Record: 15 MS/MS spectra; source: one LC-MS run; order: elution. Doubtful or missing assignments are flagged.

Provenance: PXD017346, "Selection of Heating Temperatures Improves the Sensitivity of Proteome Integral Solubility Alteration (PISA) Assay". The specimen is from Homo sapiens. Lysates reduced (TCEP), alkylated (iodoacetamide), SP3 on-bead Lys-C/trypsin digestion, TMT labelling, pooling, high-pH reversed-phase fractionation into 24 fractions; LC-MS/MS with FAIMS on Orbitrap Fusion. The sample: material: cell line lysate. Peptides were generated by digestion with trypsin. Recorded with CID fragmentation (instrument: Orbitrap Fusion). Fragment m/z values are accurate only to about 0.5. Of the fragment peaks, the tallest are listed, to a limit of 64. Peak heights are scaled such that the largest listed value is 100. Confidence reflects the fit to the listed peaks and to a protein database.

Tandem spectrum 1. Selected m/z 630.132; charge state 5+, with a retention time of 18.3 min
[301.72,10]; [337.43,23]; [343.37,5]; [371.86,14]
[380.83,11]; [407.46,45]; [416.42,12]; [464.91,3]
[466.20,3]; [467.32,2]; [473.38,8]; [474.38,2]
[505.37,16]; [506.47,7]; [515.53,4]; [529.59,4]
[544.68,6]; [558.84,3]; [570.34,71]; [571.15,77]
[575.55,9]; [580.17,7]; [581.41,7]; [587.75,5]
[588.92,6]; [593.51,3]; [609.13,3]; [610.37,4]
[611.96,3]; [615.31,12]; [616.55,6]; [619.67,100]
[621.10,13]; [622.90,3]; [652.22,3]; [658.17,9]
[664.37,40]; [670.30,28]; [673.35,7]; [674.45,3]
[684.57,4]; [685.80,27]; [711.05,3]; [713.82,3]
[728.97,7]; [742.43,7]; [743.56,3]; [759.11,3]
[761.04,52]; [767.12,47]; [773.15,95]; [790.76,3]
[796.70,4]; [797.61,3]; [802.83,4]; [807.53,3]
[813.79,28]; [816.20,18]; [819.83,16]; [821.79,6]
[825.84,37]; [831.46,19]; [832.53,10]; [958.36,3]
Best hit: (tmt)-FQPASAPAEDC(cam)ISSSTEPK(tmt)PDPK(tmt), probable
Mods: a TMT 6/10/11-plex tag on the N-terminus, carbamidomethylation on C11, a TMT 6/10/11-plex tag on K19 and a TMT 6/10/11-plex tag on K23; Molecular formula: C129[13C]12H223N30[15N]3O45S; Bond coverage: 6 of 22; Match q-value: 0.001
Marked peaks: [(473.38, "y2"), (816.20, "y11++"), (773.15, "y17+++"), (825.84, "y19+++"), (505.37, "b2"), (301.72, "b3++"), (673.35, "b4"), (337.43, "b4++"), (831.46, "b6"), (416.42, "b6++"), (742.43, "b5-H2O"), (570.34, "y6++ or y3-H2O"), (685.80, "y8++ or y4"), (474.38, "y2 M+1"), (506.47, "b2 M+1"), (674.45, "b4 M+1"), (743.56, "b5-H2O M+1"), (832.53, "b6 M+1")]

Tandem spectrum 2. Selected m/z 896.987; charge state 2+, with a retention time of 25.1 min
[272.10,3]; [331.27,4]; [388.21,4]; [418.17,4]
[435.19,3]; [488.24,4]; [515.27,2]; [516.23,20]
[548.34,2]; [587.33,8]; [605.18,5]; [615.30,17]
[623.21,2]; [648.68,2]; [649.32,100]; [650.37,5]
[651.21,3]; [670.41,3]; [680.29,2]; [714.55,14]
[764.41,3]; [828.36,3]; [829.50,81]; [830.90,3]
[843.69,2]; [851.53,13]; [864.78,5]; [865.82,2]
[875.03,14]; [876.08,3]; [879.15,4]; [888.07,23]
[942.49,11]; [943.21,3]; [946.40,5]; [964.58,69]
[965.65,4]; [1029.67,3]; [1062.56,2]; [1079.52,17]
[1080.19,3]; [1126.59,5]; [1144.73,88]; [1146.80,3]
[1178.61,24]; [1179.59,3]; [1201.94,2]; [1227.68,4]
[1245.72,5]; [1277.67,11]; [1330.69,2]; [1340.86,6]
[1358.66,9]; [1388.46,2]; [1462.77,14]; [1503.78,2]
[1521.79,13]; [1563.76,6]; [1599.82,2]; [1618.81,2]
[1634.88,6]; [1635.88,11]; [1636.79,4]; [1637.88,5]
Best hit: (tmt)-TGQVVDISDTIYPR, secure
Mods: a TMT 6/10/11-plex tag on the N-terminus; Molecular formula: C76[13C]4H130N19[15N]O26; Bond coverage: 13 of 13; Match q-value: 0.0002
Marked peaks: [(272.10, "y2"), (435.19, "y3"), (548.34, "y4"), (649.32, "y5"), (764.41, "y6"), (851.53, "y7"), (964.58, "y8"), (1079.52, "y9"), (1178.61, "y10"), (1277.67, "y11"), (1462.77, "y13"), (331.27, "b1"), (388.21, "b2"), (516.23, "b3"), (615.30, "b4"), (714.55, "b5"), (829.50, "b6"), (942.49, "b7"), (1029.67, "b8"), (1144.73, "b9"), (1245.72, "b10"), (1358.66, "b11"), (1521.79, "b12"), (1618.81, "b13"), (418.17, "y3-NH3"), (946.40, "y8-H2O"), (1062.56, "y9-NH3"), (1126.59, "b9-H2O"), (1227.68, "b10-H2O"), (1340.86, "b11-H2O"), (1503.78, "b12-H2O"), (488.24, "a3"), (587.33, "a4"), (1330.69, "a11"), (888.07, "parent-H2O++"), (650.37, "y5 M+1"), (965.65, "y8 M+1"), (1179.59, "y10 M+1")]

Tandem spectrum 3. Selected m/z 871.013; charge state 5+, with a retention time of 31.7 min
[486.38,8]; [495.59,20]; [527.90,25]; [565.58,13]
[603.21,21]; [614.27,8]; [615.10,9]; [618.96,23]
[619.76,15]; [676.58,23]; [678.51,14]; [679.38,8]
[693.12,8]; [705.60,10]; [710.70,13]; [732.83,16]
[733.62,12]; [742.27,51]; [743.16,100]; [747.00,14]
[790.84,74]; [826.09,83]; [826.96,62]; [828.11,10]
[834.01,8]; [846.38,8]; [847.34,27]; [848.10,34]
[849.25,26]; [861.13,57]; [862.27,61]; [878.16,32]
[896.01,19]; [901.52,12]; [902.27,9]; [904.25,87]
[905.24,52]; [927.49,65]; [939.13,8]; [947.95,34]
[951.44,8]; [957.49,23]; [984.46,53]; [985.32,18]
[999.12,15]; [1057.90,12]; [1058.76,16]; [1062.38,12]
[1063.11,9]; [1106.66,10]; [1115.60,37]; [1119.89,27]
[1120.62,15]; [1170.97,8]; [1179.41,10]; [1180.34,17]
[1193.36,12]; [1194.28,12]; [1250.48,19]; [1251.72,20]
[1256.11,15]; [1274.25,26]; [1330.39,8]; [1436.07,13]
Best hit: (tmt)-RGSMYM(ox)QQQQPLLSTQDFNMAADIDPQNADVYHHR, uncertain; else (tmt)-RGSM(ox)YMQQQQPLLSTQDFNMAADIDPQNADVYHHR, uncertain
These differ only in where the modification sits.
Marked peaks for the leading candidate: [(618.96, "y10++"), (676.58, "y11++"), (732.83, "y12++"), (1057.90, "y18++"), (705.60, "y18+++"), (1179.41, "y20++"), (486.38, "b6++"), (614.27, "b8++"), (678.51, "b9++"), (742.27, "b10++"), (847.34, "b12++"), (904.25, "b13++"), (947.95, "b14++"), (1062.38, "b16++"), (1119.89, "b17++"), (1193.36, "b18++"), (1250.48, "b19++"), (951.44, "y25-NH3+++"), (790.84, "b11++ or y13++"), (826.09, "y14++ or y6")]

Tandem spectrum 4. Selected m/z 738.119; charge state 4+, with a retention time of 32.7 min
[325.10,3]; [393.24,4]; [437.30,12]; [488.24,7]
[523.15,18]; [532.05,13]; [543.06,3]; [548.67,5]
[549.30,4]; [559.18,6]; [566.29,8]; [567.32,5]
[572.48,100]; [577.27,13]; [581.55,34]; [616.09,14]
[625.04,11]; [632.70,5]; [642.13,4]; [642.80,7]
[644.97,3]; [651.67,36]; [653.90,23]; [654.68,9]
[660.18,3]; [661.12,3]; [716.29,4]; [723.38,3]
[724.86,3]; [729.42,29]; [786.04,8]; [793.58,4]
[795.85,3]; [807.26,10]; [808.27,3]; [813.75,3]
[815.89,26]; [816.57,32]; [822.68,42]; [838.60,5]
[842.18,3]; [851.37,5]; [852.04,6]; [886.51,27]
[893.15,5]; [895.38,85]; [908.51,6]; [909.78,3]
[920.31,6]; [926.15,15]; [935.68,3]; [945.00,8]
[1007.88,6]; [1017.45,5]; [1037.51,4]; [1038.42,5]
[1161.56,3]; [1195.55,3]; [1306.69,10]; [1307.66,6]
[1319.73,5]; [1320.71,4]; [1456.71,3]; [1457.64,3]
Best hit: (tmt)-YPSPPM(ox)GSVSAPNLPTAEDNLEYVR, probable
Mods: a TMT 6/10/11-plex tag on the N-terminus and oxidation on M6; Molecular formula: C127[13C]4H202N31[15N]O43S; Bond coverage: 12 of 24; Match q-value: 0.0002
Marked peaks: [(437.30, "y3"), (566.29, "y4"), (793.58, "y6"), (908.51, "y7"), (1037.51, "y8"), (1306.69, "y11"), (653.90, "y11++"), (815.89, "y14++"), (851.37, "y15++"), (895.38, "y16++"), (393.24, "b1"), (577.27, "b3"), (532.05, "b8++"), (1161.56, "b9"), (581.55, "b9++"), (625.04, "b10++"), (1319.73, "b11"), (822.68, "b14++"), (807.26, "y14-H2O++ or y14-NH3++"), (1307.66, "y11 M+1"), (1320.71, "b11 M+1")]

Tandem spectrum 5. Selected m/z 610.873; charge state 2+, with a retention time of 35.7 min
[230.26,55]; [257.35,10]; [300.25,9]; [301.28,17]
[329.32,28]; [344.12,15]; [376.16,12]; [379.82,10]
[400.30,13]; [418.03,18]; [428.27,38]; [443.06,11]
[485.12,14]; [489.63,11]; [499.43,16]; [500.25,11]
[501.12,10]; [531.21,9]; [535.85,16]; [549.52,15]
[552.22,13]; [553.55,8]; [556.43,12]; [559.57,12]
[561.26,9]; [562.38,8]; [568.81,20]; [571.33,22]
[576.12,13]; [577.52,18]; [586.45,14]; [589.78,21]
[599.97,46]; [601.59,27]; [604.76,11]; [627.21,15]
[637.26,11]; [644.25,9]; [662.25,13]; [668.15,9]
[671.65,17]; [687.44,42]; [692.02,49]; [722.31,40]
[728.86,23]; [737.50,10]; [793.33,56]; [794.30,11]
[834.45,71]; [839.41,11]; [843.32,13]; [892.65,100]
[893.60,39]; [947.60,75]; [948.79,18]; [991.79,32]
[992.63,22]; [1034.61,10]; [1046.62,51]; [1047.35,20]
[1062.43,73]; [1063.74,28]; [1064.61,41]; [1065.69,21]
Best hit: (tmt)-VVAGMFLVR, secure
Mods: a TMT 6/10/11-plex tag on the N-terminus; Molecular formula: C54[13C]4H98N13[15N]O12S; Bond coverage: 8 of 8; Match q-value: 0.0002
Marked peaks: [(722.31, "y6"), (793.33, "y7"), (892.65, "y8"), (329.32, "b1"), (428.27, "b2"), (499.43, "b3"), (556.43, "b4"), (687.44, "b5"), (834.45, "b6"), (947.60, "b7"), (1046.62, "b8"), (301.28, "a1"), (400.30, "a2"), (794.30, "y7 M+1"), (893.60, "y8 M+1"), (948.79, "b7 M+1")]

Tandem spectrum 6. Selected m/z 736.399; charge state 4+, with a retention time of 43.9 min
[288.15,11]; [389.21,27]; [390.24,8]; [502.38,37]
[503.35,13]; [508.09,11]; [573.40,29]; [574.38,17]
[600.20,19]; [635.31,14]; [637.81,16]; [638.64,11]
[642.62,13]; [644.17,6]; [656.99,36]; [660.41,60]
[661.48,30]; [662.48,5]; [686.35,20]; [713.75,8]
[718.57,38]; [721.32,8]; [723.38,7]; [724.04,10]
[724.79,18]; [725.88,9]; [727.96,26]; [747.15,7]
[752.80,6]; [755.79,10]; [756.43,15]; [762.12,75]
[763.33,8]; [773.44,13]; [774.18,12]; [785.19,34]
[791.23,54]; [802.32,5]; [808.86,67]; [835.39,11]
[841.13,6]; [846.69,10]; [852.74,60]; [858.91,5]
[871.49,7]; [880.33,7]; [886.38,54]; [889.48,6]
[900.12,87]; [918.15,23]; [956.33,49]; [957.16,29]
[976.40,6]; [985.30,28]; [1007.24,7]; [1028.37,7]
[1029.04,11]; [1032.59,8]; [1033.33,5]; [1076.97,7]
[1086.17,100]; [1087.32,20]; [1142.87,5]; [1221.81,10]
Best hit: (tmt)-TNIQNLNQLREDELGSDISALTLR, probable
Mods: a TMT 6/10/11-plex tag on the N-terminus; Molecular formula: C121[13C]4H213N36[15N]O44; Bond coverage: 8 of 23; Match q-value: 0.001
Marked peaks: [(288.15, "y2"), (389.21, "y3"), (502.38, "y4"), (573.40, "y5"), (660.41, "y6"), (773.44, "y7"), (1032.59, "y10"), (637.81, "y12++"), (835.39, "b12++"), (956.33, "b14++"), (756.43, "y7-NH3"), (686.35, "b4 or y13-H2O++"), (390.24, "y3 M+1"), (503.35, "y4 M+1"), (661.48, "y6 M+1")]

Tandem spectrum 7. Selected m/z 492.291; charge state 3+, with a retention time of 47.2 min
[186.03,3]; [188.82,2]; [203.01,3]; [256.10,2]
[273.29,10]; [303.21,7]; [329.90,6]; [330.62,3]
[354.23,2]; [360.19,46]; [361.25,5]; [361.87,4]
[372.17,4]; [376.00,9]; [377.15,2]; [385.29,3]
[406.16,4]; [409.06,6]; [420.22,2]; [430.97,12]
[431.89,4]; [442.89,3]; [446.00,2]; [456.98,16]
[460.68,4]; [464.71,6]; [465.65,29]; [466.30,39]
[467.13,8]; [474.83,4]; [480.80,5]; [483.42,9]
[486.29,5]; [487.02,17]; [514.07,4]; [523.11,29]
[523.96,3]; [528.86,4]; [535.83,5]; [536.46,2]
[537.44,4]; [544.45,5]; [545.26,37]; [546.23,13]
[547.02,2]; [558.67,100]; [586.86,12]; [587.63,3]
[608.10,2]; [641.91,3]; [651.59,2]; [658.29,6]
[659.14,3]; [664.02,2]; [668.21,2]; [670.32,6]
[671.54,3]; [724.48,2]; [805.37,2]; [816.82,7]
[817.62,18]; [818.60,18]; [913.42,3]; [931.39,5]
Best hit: (tmt)-LVLDFINAGGAR, secure
Mods: a TMT 6/10/11-plex tag on the N-terminus; Molecular formula: C64[13C]4H112N17[15N]O18; Bond coverage: 7 of 11; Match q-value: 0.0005
Marked peaks: [(303.21, "y3"), (360.19, "y4"), (430.97, "y5"), (545.26, "y6"), (273.29, "y6++"), (658.29, "y7"), (329.90, "y7++"), (805.37, "y8"), (460.68, "y9++"), (670.32, "b4"), (817.62, "b5"), (465.65, "b6++"), (523.11, "b7++"), (558.67, "b8++"), (586.86, "b9++"), (537.44, "b3-H2O"), (456.98, "b6-H2O++"), (361.25, "y4 M+1"), (431.89, "y5 M+1"), (546.23, "y6 M+1"), (659.14, "y7 M+1")]

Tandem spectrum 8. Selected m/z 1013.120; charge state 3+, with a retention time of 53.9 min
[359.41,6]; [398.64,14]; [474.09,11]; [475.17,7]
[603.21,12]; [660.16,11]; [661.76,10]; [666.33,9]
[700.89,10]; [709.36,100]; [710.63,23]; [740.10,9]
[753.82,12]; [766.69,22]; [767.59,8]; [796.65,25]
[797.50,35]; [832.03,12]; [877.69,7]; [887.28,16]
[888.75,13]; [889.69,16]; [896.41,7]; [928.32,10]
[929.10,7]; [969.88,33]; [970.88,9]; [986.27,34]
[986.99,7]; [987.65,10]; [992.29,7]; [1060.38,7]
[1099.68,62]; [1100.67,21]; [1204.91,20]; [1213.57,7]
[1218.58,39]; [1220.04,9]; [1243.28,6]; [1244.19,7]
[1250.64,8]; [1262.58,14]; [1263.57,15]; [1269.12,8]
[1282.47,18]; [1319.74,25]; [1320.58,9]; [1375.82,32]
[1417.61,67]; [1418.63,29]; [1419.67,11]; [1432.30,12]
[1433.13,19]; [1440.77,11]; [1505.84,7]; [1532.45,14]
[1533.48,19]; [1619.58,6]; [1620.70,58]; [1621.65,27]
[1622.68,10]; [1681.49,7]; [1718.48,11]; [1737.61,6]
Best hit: (tmt)-YGYNC(cam)VIYGWDPTC(cam)MMGHEWIR, secure
Mods: a TMT 6/10/11-plex tag on the N-terminus, carbamidomethylation on C5 and carbamidomethylation on C14; Molecular formula: C134[13C]4H194N33[15N]O36S4; Bond coverage: 13 of 21; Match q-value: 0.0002
Marked peaks: [(474.09, "y3"), (603.21, "y4"), (797.50, "y6"), (928.32, "y7"), (1417.61, "y11"), (709.36, "y11++"), (1532.45, "y12"), (766.69, "y12++"), (1718.48, "y13"), (888.75, "y14++"), (969.88, "y15++"), (887.28, "b5"), (986.27, "b6"), (1099.68, "b7"), (1262.58, "b8"), (1319.74, "b9"), (1505.84, "b10"), (1620.70, "b11"), (1282.47, "b19++"), (1375.82, "b20++"), (1432.30, "b21++"), (1100.67, "b7 M+1"), (1418.63, "y11 M+1"), (1621.65, "b11 M+1")]

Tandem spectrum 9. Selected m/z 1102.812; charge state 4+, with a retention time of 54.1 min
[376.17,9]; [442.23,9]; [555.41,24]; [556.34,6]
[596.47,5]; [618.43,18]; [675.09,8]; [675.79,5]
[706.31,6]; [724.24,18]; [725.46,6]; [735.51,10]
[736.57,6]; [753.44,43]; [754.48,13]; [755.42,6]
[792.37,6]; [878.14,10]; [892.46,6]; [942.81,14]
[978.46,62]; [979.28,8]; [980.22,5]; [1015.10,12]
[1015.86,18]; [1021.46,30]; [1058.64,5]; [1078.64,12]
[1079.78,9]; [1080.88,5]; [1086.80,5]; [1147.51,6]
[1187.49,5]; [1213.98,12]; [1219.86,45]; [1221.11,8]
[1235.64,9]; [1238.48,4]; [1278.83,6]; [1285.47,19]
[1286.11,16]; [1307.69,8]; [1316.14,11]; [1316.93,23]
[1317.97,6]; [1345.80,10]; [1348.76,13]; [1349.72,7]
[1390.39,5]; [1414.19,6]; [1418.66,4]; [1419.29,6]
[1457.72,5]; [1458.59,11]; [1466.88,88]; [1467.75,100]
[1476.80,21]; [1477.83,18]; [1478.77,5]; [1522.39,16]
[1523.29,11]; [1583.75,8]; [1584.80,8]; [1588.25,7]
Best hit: (tmt)-VLLPTPPC(cam)GALQPGFPLQHDGERDPFTC(cam)PGFASQDK(tmt), probable
Mods: a TMT 6/10/11-plex tag on the N-terminus, carbamidomethylation on C8, carbamidomethylation on C28 and a TMT 6/10/11-plex tag on K36; Molecular formula: C192[13C]8H305N49[15N]2O57S2; Bond coverage: 13 of 35; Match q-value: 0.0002
Marked peaks: [(376.17, "y1"), (706.31, "y4"), (1238.48, "y9"), (1583.75, "y12"), (792.37, "y12++"), (1147.51, "y18++"), (1316.14, "y21++"), (1418.66, "y23++"), (1466.88, "y24++"), (978.46, "y24+++"), (1285.47, "y33+++"), (442.23, "b2"), (555.41, "b3"), (753.44, "b5"), (1235.64, "b10"), (618.43, "b10++"), (1348.76, "b11"), (675.09, "b11++"), (1476.80, "b12"), (942.81, "b24+++"), (1457.72, "y24-H2O++"), (735.51, "b5-H2O"), (1078.64, "y8 or y17++"), (556.34, "b3 M+1"), (754.48, "b5 M+1"), (1349.72, "b11 M+1"), (1477.83, "b12 M+1"), (1584.80, "y12 M+1")]

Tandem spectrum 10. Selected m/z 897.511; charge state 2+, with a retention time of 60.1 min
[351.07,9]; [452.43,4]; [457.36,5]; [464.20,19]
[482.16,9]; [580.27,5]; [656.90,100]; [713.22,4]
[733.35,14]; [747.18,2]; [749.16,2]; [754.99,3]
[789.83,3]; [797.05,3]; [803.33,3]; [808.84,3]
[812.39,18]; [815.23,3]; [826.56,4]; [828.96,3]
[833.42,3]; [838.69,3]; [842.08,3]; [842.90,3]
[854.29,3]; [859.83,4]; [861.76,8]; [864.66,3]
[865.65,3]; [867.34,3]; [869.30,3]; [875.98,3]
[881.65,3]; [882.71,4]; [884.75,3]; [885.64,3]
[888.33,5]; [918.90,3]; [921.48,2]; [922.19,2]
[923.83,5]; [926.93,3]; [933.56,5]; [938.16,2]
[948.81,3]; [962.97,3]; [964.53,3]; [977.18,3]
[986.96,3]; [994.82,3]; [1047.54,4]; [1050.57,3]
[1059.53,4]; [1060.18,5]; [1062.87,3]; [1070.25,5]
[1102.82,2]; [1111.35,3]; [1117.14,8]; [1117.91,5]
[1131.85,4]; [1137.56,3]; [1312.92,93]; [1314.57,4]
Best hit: (ac)-GAPTLPPAWQPFLK(tmt), probable
Mods: acetylation on the N-terminus and a TMT 6/10/11-plex tag on K14; Molecular formula: C85[13C]4H133N18[15N]O20; Bond coverage: 5 of 13; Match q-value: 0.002
Marked peaks: [(733.35, "y4"), (861.76, "y5"), (1047.54, "y6"), (1312.92, "y9"), (656.90, "y9++"), (812.39, "y12++"), (482.16, "b5"), (933.56, "b9"), (351.07, "b4-H2O"), (464.20, "b5-H2O")]

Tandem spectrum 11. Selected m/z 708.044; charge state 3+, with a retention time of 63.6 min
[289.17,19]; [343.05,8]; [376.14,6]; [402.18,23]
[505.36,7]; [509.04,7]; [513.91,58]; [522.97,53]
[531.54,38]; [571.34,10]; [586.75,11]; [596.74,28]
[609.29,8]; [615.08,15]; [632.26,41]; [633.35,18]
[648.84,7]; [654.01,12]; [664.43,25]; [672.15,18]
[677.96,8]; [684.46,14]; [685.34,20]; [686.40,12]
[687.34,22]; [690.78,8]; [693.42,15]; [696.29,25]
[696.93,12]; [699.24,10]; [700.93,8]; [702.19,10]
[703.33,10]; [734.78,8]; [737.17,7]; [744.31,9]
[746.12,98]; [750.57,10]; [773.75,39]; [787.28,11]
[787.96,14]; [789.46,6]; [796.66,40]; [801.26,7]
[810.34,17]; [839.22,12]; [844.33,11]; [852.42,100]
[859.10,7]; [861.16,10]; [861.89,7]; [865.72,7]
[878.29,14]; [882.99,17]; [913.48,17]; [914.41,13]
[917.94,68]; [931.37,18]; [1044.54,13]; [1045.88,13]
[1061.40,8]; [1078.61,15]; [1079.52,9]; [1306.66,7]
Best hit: (tmt)-NVQIC(cam)SIFDIATELNR, secure
Mods: a TMT 6/10/11-plex tag on the N-terminus and carbamidomethylation on C5; Molecular formula: C89[13C]4H153N24[15N]O29S; Bond coverage: 9 of 15; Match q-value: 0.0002
Marked peaks: [(289.17, "y2"), (402.18, "y3"), (632.26, "y5"), (1078.61, "y9"), (571.34, "b3"), (684.46, "b4"), (844.33, "b5"), (1044.54, "b7"), (522.97, "b7++"), (1306.66, "b9"), (654.01, "b9++"), (746.12, "b11++"), (796.66, "b12++"), (861.16, "b13++"), (917.94, "b14++"), (685.34, "y6-H2O"), (596.74, "y10++ or b8++"), (913.48, "b6-H2O or y8-H2O"), (931.37, "y8 or b6"), (702.19, "parent-H2O+++"), (633.35, "y5 M+1"), (1079.52, "y9 M+1")]

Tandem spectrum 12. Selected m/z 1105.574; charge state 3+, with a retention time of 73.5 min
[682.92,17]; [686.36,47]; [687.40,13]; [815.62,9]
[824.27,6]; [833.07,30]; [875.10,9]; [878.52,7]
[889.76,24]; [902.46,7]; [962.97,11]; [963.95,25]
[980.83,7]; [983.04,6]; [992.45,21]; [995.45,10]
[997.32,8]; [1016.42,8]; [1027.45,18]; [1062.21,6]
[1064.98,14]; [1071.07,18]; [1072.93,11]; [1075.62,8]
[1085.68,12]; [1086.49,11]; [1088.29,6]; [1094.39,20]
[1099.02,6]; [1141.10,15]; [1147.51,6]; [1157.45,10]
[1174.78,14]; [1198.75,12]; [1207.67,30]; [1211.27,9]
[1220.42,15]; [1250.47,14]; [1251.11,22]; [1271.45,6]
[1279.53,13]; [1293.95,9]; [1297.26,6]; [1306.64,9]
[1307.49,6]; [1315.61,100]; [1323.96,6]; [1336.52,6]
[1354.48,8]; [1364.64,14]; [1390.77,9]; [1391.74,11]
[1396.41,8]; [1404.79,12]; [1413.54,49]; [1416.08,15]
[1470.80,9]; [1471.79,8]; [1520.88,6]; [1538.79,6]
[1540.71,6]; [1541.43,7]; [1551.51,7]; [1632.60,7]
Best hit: (tmt)-VHNESILDQVWNIFSEASNSEPVNK(tmt), probable
Mods: a TMT 6/10/11-plex tag on the N-terminus and a TMT 6/10/11-plex tag on K25; Molecular formula: C141[13C]8H230N36[15N]2O47; Bond coverage: 10 of 24; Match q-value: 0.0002
Marked peaks: [(686.36, "y4"), (815.62, "y5"), (902.46, "y6"), (1016.42, "y7"), (1174.78, "y9"), (1390.77, "y11"), (1364.64, "b10"), (682.92, "b10++"), (833.07, "b12++"), (889.76, "b13++"), (962.97, "b14++"), (1071.07, "b16++"), (1250.47, "b20++"), (1315.61, "b21++"), (1413.54, "b23++"), (1157.45, "y9-NH3"), (1062.21, "b16-H2O++"), (1141.10, "b18-H2O++"), (687.40, "y4 M+1")]

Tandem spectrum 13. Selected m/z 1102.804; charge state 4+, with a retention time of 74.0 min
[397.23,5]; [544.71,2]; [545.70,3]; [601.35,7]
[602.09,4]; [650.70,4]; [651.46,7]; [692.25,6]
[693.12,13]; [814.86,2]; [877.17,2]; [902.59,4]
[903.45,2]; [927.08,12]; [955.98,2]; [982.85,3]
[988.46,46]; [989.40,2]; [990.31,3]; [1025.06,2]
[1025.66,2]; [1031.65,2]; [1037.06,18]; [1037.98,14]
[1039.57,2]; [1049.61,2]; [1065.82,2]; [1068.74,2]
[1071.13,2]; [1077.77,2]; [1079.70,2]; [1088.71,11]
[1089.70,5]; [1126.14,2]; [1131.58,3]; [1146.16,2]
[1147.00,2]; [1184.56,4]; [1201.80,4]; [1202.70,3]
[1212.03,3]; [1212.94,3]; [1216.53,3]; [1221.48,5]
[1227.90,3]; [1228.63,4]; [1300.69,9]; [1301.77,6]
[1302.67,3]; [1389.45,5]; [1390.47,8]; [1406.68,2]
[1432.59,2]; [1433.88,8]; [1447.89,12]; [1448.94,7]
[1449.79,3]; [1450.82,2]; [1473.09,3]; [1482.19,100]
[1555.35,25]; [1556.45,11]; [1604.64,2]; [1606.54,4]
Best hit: (tmt)-WYIPLADLVFPSPEESEASPQVHPFPDHELEDMK(tmt), probable
Mods: a TMT 6/10/11-plex tag on the N-terminus and a TMT 6/10/11-plex tag on K34; Molecular formula: C198[13C]8H301N43[15N]2O60S; Bond coverage: 6 of 33; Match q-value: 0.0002
Marked peaks: [(1389.45, "y22++"), (1037.06, "y25+++"), (1604.64, "y26++"), (902.59, "b5"), (1088.71, "b7"), (1201.80, "b8"), (1300.69, "b9"), (1447.89, "b10"), (1228.63, "y8-NH3"), (903.45, "b5 M+1"), (1089.70, "b7 M+1"), (1202.70, "b8 M+1"), (1301.77, "b9 M+1"), (1448.94, "b10 M+1")]

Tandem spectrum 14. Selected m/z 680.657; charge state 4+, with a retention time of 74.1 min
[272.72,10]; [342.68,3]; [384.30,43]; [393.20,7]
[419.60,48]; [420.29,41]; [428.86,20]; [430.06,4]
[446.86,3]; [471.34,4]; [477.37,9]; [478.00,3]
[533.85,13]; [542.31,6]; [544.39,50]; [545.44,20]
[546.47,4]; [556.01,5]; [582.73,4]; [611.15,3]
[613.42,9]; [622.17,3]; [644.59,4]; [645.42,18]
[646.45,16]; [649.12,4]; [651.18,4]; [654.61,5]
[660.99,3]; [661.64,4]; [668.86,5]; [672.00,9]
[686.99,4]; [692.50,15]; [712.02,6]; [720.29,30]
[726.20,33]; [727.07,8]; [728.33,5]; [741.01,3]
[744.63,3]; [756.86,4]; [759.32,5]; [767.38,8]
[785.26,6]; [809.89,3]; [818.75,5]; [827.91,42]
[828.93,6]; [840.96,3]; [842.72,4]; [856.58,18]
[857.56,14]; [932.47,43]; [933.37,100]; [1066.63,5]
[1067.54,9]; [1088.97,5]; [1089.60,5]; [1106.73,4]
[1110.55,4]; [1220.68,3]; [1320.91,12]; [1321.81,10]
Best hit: (tmt)-QLAAATAPIPGATLLDDLITPAK(tmt), probable
Mods: a TMT 6/10/11-plex tag on the N-terminus and a TMT 6/10/11-plex tag on K23; Molecular formula: C118[13C]8H213N27[15N]2O36; Bond coverage: 9 of 22; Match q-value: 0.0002
Marked peaks: [(544.39, "y3"), (272.72, "y3++"), (645.42, "y4"), (827.91, "y14++"), (932.47, "y16++"), (1089.60, "y20++"), (471.34, "b2"), (542.31, "b3"), (613.42, "b4"), (856.58, "b7"), (428.86, "b7++"), (477.37, "b8++"), (1066.63, "b9"), (533.85, "b9++"), (1220.68, "b11"), (545.44, "y3 M+1")]

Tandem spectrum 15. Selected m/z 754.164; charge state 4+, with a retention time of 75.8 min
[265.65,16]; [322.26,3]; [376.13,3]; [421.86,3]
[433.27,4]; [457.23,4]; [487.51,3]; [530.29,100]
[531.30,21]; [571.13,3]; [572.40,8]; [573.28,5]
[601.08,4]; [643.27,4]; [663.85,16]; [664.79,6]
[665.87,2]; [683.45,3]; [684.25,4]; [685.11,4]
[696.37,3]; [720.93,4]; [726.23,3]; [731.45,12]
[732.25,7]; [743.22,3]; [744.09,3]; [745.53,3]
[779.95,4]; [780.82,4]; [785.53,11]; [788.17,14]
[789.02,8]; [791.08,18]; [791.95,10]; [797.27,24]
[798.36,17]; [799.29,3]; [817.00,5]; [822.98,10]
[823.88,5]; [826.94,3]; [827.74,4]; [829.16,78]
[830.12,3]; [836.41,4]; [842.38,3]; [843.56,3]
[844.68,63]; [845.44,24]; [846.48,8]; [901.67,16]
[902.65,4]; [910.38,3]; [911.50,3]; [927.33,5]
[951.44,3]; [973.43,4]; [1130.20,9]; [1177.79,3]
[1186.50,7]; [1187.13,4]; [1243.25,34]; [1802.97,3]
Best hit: (tmt)-FPVVAVMSTGNELLNPEDDLLPGK(tmt), probable
Mods: a TMT 6/10/11-plex tag on the N-terminus and a TMT 6/10/11-plex tag on K24; Molecular formula: C130[13C]8H223N29[15N]2O41S; Bond coverage: 11 of 23; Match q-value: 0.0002
Marked peaks: [(376.13, "y1"), (433.27, "y2"), (530.29, "y3"), (265.65, "y3++"), (643.27, "y4"), (322.26, "y4++"), (663.85, "y10++"), (927.33, "y15++"), (842.38, "b6"), (973.43, "b7"), (731.45, "b12++"), (788.17, "b13++"), (844.68, "b14++"), (901.67, "b15++"), (531.30, "y3 M+1")]